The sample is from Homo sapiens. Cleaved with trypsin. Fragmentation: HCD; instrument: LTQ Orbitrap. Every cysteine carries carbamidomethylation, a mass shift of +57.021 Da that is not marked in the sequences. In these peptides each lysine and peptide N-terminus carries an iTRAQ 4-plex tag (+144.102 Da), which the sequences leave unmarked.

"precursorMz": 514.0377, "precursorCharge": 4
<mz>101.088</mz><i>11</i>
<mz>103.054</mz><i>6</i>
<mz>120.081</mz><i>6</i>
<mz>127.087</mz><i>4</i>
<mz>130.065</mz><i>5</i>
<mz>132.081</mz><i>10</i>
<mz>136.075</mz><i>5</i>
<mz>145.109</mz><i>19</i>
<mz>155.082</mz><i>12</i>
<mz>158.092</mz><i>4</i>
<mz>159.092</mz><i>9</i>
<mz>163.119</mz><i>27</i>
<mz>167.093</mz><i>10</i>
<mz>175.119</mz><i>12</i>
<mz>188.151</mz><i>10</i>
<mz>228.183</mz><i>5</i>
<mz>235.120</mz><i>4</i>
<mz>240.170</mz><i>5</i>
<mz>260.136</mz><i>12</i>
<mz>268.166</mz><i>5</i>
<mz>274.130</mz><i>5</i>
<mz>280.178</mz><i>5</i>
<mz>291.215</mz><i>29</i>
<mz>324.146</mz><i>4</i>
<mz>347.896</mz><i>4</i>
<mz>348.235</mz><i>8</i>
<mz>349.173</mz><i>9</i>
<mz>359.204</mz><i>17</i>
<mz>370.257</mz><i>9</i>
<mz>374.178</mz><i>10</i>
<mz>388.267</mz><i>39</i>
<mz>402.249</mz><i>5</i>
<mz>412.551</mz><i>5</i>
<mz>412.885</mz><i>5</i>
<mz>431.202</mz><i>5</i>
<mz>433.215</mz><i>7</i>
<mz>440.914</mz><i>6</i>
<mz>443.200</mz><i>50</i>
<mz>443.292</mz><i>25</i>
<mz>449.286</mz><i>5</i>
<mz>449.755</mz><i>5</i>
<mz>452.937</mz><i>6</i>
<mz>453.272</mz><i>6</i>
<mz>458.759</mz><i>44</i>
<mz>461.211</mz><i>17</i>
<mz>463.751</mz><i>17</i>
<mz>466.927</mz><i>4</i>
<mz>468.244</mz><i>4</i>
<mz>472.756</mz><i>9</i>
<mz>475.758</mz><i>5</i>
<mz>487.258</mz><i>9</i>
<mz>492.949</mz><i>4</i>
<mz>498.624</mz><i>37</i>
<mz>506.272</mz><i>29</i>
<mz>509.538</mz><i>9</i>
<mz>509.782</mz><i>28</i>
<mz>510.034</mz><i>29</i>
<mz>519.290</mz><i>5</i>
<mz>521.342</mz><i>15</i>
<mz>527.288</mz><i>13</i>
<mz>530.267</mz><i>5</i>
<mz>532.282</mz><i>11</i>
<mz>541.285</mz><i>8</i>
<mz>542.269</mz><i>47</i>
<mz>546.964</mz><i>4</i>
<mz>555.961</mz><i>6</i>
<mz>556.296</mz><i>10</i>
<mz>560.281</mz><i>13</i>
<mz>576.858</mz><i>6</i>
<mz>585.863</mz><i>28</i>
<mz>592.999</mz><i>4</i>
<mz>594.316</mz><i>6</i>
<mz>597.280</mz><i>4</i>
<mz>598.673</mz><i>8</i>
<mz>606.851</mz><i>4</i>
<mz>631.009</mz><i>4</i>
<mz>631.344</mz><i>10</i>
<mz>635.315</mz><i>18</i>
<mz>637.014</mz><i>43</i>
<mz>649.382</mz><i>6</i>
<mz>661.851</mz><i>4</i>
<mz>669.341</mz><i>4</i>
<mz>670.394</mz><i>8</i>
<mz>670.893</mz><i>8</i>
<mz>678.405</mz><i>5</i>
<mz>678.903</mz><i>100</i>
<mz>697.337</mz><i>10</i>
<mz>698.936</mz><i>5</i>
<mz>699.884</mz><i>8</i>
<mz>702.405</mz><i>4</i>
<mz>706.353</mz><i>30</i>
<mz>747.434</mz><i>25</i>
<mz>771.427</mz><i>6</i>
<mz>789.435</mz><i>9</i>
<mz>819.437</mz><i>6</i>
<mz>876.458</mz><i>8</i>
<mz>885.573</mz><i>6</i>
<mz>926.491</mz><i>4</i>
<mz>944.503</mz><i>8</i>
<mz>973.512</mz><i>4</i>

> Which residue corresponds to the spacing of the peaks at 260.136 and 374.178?
A residue mass of 114.043, that of asparagine (N), matches the observed gap of 114.042.

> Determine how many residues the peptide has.
The peptide has 13 residues.

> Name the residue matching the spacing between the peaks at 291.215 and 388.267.
The difference is 97.052, which corresponds to proline (P), residue mass 97.053.

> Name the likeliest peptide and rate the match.
DNSVHWERPQKPK, probability 0.99

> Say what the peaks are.
145.11: cleaved tag
159.09: W immonium
260.14: b1+
291.22: y1+
324.15: int. HW
347.90: y6+++
349.17: b5++
370.26: y2-H2O+
374.18: b2+
388.27: y2+
433.22: a3+
443.20: b3-H2O+
443.29: y5++
452.94: y8+++
453.27: y8+++ 13C
461.21: b3+
498.62: y9+++
509.54: precursor-H2O++++
509.78: precursor-NH3++++
510.03: precursor-NH3++++ 13C
521.34: y6++
532.28: a4+
542.27: b4-H2O+
555.96: b11+++
556.30: b11+++ 13C
560.28: b4+
576.86: y7-H2O++
585.86: y7++
598.67: y12+++
669.34: a5+
670.39: y8-NH3++
670.89: y8-NH3++ 13C
678.90: y8++
697.34: b5+
747.43: y9++
885.57: y5+

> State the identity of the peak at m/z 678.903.
m/z 678.903 is due to y8++, that is, the last 8 residues (WERPQKPK), charge 2+.

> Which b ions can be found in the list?
b1, b2, b3, b4, b5 and b11.